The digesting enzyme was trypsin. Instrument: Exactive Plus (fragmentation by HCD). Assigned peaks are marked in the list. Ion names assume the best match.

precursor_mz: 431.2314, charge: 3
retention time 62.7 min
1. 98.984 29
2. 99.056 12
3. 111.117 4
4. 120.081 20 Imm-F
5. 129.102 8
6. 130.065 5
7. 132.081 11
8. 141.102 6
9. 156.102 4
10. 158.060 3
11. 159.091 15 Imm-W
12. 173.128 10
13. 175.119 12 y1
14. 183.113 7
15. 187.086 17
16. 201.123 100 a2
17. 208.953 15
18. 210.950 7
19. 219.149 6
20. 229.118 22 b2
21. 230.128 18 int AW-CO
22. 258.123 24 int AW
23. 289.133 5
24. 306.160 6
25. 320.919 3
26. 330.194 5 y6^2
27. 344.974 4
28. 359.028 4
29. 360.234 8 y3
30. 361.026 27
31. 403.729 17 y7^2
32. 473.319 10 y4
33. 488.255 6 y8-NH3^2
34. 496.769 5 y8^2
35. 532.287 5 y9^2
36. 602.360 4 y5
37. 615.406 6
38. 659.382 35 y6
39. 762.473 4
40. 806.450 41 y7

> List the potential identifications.
DLAWFGELGKR
Match confidence: secure

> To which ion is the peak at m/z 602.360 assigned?
Peak at m/z 602.360, assigned y5: the last 5 residues (ELGKR), charge 1+.

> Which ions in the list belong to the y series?
y1, y3, y4, y5, y6, y7, y8 and y9.

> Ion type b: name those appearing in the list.
b2.

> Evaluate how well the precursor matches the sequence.
The error is +0.2 ppm relative to the theoretical m/z of 431.2313.